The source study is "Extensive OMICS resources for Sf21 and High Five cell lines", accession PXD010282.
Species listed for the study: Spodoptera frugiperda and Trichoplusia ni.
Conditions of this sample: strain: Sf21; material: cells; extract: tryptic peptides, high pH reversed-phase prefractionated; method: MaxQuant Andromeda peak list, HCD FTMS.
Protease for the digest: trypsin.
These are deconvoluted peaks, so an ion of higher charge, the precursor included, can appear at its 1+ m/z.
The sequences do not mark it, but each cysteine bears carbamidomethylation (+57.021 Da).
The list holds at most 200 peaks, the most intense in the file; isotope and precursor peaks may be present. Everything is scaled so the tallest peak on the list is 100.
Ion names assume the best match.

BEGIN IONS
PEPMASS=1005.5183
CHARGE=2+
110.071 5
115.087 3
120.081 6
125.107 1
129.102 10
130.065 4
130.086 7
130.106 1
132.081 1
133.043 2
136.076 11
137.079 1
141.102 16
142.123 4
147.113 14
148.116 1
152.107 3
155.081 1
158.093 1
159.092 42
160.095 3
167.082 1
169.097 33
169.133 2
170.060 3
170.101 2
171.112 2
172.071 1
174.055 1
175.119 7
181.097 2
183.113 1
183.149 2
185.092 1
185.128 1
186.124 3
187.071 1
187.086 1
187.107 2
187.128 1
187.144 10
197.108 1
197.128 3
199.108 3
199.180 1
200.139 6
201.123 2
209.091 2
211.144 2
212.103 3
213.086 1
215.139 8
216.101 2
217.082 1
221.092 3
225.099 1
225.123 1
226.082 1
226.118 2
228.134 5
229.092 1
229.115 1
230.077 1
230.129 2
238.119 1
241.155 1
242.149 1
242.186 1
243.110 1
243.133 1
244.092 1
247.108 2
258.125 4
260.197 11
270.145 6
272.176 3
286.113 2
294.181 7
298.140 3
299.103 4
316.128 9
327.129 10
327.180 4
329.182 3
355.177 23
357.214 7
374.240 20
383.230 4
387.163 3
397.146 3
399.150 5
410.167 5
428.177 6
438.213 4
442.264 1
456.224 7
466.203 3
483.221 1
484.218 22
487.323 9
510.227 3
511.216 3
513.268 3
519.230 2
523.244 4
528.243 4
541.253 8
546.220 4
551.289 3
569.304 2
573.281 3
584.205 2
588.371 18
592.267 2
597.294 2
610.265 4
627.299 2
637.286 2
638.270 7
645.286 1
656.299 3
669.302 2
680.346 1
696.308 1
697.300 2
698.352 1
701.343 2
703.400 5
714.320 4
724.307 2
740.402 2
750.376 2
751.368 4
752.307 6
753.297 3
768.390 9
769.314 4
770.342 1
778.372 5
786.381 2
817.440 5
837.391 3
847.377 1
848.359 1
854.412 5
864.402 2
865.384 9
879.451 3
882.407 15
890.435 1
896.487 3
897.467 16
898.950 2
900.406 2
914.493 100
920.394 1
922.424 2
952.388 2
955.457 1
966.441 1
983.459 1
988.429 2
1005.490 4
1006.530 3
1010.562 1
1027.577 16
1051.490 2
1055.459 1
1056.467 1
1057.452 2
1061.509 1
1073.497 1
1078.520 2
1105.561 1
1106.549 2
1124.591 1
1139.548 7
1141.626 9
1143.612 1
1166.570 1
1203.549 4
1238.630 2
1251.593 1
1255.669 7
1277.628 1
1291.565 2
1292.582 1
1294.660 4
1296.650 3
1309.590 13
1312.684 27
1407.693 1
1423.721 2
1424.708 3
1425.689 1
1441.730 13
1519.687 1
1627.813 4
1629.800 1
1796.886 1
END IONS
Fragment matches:
  129.102 y1-H2O
  130.086 y1-NH3
  130.106 y1-H2O 13C
  141.102 internal PA-CO
  147.113 y1
  148.116 y1 13C
  159.092 immonium W
  160.095 immonium W 13C
  169.097 internal PA
  170.101 internal PA 13C
  171.112 internal TP-CO
  172.071 internal GN
  181.097 internal TP-H2O
  183.149 internal LP-CO
  187.071 internal EG
  187.144 a2
  197.128 b2-H2O
  199.108 internal TP
  200.139 internal NL-CO
  211.144 internal LP
  212.103 internal PN
  215.139 b2
  217.082 internal DT
  228.134 internal NL
  229.092 internal NN
  230.077 internal ND
  230.129 internal AW-CO
  242.186 y2-H2O
  258.125 internal AW
  260.197 y2
  270.145 internal TPA
  286.113 internal GNN
  294.181 b3-H2O
  316.128 internal WE
  327.129 internal PND
  329.182 internal TLN
  355.177 internal PAW
  357.214 y3-NH3
  374.240 y3
  383.230 b4
  387.163 internal AWE
  428.177 internal PNDT
  442.264 internal TLNL
  456.224 internal TPAW
  484.218 internal PAWE
  487.323 y4
  569.304 b5
  588.371 y5
  680.346 b6-H2O
  698.352 b6
  703.400 y6
  817.440 y7
  896.487 y8-H2O
  897.467 y8-NH3
  914.493 y8
  955.457 a9
  983.459 b9
  1027.577 y9
  1124.591 y10-NH3
  1141.626 y10
  1238.630 y11-NH3
  1255.669 y11
  1312.684 y12
  1423.721 y13-H2O
  1424.708 y13-NH3
  1441.730 y13
  1627.813 y14
Best match: LTPAWEGNNLPNDTLNLK (secure, 99%)
PTMs: none | Molecular formula: C89H140N24O29 | Calculated mass: 2009.0218 Da | Precursor mass error: +0.1 ppm | Source protein: Equilibrative nucleoside transporter 1 isoform X1 (LOC118270269, A0A9R0DW17) | Position in protein: 49-66 | Organism: Spodoptera frugiperda | Observed mass: 2009.022 Da | Residues the ladder does not order: L1-T2, P3-A4